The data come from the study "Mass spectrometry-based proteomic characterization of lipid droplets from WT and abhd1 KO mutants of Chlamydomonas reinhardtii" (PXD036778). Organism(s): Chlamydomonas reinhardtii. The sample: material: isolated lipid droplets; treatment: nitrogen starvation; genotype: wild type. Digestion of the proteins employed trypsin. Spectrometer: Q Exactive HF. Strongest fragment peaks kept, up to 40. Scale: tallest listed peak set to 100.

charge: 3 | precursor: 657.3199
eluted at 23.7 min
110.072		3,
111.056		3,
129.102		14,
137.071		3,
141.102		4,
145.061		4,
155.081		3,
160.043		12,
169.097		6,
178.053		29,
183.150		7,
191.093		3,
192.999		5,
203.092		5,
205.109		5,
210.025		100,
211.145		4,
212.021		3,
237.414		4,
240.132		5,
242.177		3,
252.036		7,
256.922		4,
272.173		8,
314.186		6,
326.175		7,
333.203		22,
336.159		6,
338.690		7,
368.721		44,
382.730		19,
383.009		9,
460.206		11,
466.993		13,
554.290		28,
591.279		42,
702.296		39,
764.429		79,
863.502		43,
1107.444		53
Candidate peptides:
1. APEKQPLVESGDQGKSDNA: 90%
Formula: C81H132N24O33; Calculated monoisotopic mass: 1968.9389 Da; Error: -0.5 ppm; Intensity explained: 48%; From protein: Sugar phosphate transporter domain-containing protein (CHLRE_02g106200v5, A0A2K3E2N2); Residues: 299-317; Stretches of unproven order: A1-P2, E3-Q5, E9-Q13, G14-A19
Peak annotations: a2+ 141.102, int SG 145.061, b2+ 169.097, int PL-CO 183.150, b4-NH3++ 205.109, int PL 211.145, b6++ 326.175, b5+ 554.290, y6+ 591.279, y7-NH3+ 702.296, b7+ 764.429, b8+ 863.502, y11+ 1107.444